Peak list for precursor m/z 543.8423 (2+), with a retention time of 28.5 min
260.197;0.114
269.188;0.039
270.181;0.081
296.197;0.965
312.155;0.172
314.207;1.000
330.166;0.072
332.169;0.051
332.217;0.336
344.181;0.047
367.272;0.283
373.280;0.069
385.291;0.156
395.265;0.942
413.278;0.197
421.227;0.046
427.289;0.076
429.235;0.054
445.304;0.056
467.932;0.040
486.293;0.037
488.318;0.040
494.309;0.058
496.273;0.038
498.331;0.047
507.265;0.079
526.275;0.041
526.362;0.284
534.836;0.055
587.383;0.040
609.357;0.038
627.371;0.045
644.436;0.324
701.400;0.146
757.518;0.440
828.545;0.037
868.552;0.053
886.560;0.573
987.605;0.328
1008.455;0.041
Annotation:
y2+: 260.197
y3+: 373.280
y6+: 644.436
y7+: 757.518
y8+: 886.560
y9+: 987.605
y9++: 494.309
b3+: 330.166
y5-NH3+: 526.362
y6-NH3++: 314.207
y8-H2O+: 868.552
b3-H2O+: 312.155
precursor-H2O++: 534.836
internal-TEL: 344.181
Match: VTELTGLIIK
Conf.: 0.99
PTMs: none | Monoisotopic mass: 1085.6696 Da | Precursor error: +0.4 ppm | From protein: Type 3 secretion system ATPase (MXAN_2442, Q1D9L1) | Species: Myxococcus xanthus | Neutral mass: 1085.670 Da | Order not shown by the fragments: T5-L7, I9-K10

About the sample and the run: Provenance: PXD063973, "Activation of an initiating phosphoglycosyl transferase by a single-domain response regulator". Source species: Myxococcus xanthus DK 1622. Experimental condition: strain: DK1622 background; material: cells. Peptides were produced with trypsin as the protease. MS2 spectra: HCD, acquired on Orbitrap Exploris 480.